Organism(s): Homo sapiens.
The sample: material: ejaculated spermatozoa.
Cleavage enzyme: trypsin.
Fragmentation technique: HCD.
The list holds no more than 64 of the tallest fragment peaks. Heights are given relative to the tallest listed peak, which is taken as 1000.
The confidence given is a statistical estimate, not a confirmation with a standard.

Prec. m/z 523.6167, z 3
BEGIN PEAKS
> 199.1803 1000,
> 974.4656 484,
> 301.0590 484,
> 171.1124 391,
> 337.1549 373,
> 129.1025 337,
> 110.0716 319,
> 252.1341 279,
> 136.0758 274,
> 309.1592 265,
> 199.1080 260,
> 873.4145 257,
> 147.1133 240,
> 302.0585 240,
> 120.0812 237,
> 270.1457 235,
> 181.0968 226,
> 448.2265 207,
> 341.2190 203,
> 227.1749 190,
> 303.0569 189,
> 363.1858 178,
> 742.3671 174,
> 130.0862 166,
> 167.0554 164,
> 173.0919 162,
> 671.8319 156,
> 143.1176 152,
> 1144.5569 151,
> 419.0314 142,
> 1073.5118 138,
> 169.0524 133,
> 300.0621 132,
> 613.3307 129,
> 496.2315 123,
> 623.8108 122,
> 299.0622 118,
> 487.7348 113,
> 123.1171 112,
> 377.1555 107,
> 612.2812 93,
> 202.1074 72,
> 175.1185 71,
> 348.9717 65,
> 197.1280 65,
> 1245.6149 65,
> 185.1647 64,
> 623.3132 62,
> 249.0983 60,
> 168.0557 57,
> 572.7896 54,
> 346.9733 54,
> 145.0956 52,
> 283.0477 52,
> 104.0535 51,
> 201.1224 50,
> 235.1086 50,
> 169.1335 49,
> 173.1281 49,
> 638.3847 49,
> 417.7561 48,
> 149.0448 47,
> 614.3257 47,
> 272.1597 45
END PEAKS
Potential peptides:
1) IIPTAVTMEHISEK | 0.99
Mods: none
Chemical formula: C69H117N17O22S
Theoretical neutral mass: 1567.8280 Da
Mass error: +0.2 ppm
Cleavages seen: 10 of 13
Protein's organism: Homo sapiens
Precursor neutral mass: 1567.828 Da
Residues the ladder does not order: H10-I11, S12-E13
Peak annotations:
147.1133 → y1
363.1858 → y3
613.3307 → y5
742.3671 → y6
873.4145 → y7
974.4656 → y8
487.7348 → y8++
1073.5118 → y9
1144.5569 → y10
572.7896 → y10++
1245.6149 → y11
623.3132 → y11++
671.8319 → y12++
448.2265 → y12+++
227.1749 → b2
129.1025 → y1-H2O
130.0862 → y1-NH3
173.0919 → y3-H2O++
199.1803 → a2
252.1341 → internal-PTA-H2O
270.1457 → internal-PTA
272.1597 → internal-TAV
104.0535 → immonium M
110.0716 → immonium H